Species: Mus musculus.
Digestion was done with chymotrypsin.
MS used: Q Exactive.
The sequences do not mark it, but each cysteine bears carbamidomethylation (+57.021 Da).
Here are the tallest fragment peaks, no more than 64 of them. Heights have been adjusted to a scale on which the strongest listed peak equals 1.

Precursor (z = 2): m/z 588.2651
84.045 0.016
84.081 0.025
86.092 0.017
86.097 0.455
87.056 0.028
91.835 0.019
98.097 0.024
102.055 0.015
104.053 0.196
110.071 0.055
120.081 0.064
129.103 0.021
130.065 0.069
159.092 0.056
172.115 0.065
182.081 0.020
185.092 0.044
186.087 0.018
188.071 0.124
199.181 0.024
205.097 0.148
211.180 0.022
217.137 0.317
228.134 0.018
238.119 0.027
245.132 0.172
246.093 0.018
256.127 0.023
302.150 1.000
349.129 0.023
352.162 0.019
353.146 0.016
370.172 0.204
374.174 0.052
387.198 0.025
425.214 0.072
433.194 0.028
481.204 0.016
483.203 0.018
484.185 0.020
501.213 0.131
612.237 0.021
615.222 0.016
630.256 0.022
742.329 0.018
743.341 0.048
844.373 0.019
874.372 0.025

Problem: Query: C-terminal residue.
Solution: Tryptophan (W)

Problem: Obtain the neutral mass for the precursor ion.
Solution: By the relation M = (m/z − 1.00728) × 2, M is 1174.516 Da.

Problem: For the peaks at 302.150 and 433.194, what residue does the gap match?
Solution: Peak-to-peak difference 131.044; matches methionine (M), residue mass 131.040.

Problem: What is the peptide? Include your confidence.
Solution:
1. MLEPSANMPW (prob. 0.99)

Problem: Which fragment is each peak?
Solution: 205.097 (y(1) +W), 302.150 (y(2) +P), 433.194 (y(3) +M), 245.132 (b(2) +ML), 374.174 (b(3) +E), 743.341 (b(7)), 217.137 (a(2)), 185.092 (int. PS), 186.087 (int. AN), 370.172 (int. PSAN), 501.213 (int. PSANM), 84.045 (imm E-H2O), 86.097 (imm L/I), 87.056 (imm N), 102.055 (imm E), 104.053 (imm M), 159.092 (imm W)

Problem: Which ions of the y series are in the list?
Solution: y1, y2 and y3.

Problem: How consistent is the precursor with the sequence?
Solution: We calculate m/z 588.2648, so the error is +0.5 ppm.

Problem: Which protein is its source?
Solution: Elongation factor 1-alpha 1 (Eef1a1, P10126), residues 201 to 210 (not unique: other genes encoding it, 1).

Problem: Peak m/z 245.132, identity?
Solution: m/z 245.132 represents b(2), namely the first 2 residues (ML), charge 1+.